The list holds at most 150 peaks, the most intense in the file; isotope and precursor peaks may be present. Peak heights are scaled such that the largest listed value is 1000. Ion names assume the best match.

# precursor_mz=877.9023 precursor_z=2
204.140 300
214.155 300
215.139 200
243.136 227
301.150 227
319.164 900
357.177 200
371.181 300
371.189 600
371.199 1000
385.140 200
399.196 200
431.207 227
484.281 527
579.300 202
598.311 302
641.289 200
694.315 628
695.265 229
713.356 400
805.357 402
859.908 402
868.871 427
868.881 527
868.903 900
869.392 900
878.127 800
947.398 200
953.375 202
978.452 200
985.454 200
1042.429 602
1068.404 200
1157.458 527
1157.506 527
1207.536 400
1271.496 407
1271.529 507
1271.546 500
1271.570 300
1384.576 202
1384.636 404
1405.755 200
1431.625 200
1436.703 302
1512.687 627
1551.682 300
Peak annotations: 204.140: y2, 215.139: a2, 243.136: b2, 319.164: y3, 371.189: b3, 484.281: b4, 598.311: b5, 694.315: y6, 713.356: b6, 805.357: y7-NH3, 868.903: p-H2O^2, 869.392: p-NH3^2, 985.454: y8, 1157.506: y10, 1207.536: y11-CH4SO, 1271.529: y11, 1384.636: y12, 1512.687: y13, 1551.682: b13
Possible identities:
1) LEQINDGYQDM(ox)LN(deam)GK | 0.98
Theoretical neutral mass: 1753.7829 Da
Error: +4.1 ppm
Share of listed intensity explained: 49%
Neutral mass: 1753.790 Da
Order taken from the database: L1-E2, Y8-Q9, D10-L12, G14-K15

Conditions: Proteolysis was carried out with trypsin. Tandem mass spectra were obtained on TripleTOF 5600.